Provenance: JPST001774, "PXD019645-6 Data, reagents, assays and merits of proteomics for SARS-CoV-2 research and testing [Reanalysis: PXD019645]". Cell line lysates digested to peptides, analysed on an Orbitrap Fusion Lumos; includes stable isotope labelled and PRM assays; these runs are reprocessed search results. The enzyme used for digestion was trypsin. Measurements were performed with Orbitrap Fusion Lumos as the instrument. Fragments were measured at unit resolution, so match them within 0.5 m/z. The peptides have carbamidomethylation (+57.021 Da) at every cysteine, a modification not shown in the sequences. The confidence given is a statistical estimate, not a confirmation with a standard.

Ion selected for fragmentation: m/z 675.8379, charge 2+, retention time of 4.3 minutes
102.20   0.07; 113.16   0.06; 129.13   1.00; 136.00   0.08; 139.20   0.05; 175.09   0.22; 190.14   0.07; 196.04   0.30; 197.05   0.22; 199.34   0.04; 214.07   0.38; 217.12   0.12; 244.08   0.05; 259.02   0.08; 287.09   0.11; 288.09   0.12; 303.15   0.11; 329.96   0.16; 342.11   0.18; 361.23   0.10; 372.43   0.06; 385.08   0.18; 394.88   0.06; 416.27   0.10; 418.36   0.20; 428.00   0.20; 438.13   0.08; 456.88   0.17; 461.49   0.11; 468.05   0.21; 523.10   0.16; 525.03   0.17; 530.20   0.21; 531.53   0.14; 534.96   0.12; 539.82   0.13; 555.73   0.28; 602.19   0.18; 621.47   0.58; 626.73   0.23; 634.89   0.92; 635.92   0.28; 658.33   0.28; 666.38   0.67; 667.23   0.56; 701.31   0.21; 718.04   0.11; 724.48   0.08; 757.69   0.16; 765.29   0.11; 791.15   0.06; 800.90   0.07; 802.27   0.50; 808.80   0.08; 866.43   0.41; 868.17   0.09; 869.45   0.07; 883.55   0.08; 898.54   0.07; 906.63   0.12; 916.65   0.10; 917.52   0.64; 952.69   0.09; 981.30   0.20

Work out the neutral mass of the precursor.
Mass (neutral) 1349.661 Da, computed as (m/z − 1.00728) × 2.

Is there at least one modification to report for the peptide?
Yes, specifically oxidation on M8.

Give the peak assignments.
y1 (175.09); y3 (303.15); y4 (418.36); y6 (666.38); y7 (765.29); y8 (866.43); y9 (981.30); a3 (342.11); a2 or y2-18 (214.07)

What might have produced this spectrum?
QIKDTVTM(ox)DAGR
Match confidence: almost certain

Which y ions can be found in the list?
y1, y3, y4, y6, y7, y8 and y9.